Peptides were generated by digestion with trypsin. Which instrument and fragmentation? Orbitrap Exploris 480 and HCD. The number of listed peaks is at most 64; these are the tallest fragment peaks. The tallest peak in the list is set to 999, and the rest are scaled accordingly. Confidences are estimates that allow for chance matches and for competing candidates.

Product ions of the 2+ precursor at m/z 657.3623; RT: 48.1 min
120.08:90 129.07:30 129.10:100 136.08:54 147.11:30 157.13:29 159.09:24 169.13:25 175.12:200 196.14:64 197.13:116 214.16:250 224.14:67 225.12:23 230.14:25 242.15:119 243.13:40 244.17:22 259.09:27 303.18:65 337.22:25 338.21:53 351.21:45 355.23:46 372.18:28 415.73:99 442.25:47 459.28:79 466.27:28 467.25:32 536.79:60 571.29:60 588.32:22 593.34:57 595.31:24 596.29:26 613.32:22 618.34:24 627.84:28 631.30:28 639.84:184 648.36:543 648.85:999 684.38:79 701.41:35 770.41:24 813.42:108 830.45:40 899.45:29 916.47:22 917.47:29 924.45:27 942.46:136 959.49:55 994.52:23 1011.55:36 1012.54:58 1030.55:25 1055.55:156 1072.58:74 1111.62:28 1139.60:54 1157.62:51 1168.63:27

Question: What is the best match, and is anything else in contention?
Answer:
1. QLLEELERQR: 99%

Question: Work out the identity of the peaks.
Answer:
175.12  y1+
214.16  a2+
224.14  b2-H2O+
225.12  b2-NH3+
242.15  b2+
259.09  internal EE
303.18  y2+
337.22  b3-H2O+
338.21  b3-NH3+
351.21  y5++
355.23  b3+
372.18  internal LEE
415.73  y6++
442.25  y3-NH3+
459.28  y3+
466.27  b4-H2O+
467.25  b4-NH3+
536.79  y8++
571.29  y4-NH3+
588.32  y4+
593.34  y9++
595.31  b5-H2O+
596.29  b5-NH3+
613.32  b5+
648.36  precursor-H2O++
648.85  precursor-NH3++
684.38  y5-NH3+
701.41  y5+
813.42  y6-NH3+
830.45  y6+
942.46  y7-NH3+
959.49  y7+
994.52  b8-NH3+
1011.55  b8+
1055.55  y8-NH3+
1072.58  y8+
1111.62  a9+
1139.60  b9+
1168.63  y9-NH3+